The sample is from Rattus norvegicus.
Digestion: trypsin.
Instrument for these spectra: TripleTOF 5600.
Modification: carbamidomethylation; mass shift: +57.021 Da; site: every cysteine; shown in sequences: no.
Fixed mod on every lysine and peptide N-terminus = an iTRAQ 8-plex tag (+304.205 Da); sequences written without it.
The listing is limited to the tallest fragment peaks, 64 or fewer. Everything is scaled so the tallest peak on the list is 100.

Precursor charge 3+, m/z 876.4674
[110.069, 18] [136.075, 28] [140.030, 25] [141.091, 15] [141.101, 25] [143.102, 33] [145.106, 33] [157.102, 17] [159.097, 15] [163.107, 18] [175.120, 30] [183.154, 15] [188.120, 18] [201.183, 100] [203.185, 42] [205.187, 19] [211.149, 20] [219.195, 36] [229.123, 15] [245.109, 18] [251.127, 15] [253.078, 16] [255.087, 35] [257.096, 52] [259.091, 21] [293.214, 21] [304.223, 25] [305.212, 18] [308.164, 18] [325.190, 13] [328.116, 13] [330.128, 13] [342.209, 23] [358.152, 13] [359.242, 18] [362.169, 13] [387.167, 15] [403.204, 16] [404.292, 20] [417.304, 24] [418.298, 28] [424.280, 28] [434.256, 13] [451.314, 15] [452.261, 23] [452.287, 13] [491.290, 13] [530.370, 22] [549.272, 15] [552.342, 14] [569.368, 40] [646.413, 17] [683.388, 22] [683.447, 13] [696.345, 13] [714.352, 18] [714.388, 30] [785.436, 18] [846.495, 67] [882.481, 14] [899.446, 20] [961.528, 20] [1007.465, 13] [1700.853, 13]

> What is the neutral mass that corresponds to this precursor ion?
2626.380 Da. Working: subtract the proton mass 1.00728 from the m/z, then multiply by 3.

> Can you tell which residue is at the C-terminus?
R (arginine).

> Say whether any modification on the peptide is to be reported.
No, none.

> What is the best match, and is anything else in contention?
FFDANYDGKDYNPLLAR (confident)

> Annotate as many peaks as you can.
{"Y immonium": 136.075, "y1": 175.120, "intact tag": 305.212, "int(NPL)": 325.190, "y6^2": 342.209, "y3": 359.242, "a1": 424.280, "b1": 452.287, "y5-NH3": 552.342, "y5": 569.368, "b3": 714.388, "y7": 846.495, "b5": 899.446, "y8": 961.528}

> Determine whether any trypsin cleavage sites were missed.
The sequence shows 1: after K9.

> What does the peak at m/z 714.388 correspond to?
m/z 714.388 is b3: the first 3 residues (FFD), charge 1+.